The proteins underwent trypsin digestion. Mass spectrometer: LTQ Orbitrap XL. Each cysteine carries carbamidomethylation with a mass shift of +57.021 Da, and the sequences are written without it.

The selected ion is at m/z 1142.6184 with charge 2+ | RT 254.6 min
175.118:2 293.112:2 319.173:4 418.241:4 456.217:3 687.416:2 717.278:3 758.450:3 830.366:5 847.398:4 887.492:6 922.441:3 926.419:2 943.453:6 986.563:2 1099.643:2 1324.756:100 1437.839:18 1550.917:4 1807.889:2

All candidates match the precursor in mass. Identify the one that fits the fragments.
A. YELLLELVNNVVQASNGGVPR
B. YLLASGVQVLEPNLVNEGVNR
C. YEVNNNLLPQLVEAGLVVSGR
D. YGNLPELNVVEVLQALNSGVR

C - YEVNNNLLPQLVEAGLVVSGR.

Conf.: 98%
Annotated peaks:
175.118 y1
319.173 y3
418.241 y4
687.416 y7
758.450 y8
887.492 y9
986.563 y10
1099.643 y11
1324.756 y13
1437.839 y14
1550.917 y15
293.112 b2
847.398 b7
717.278 b6-17
830.366 b7-17
943.453 b8-17
456.217 int(NNNL)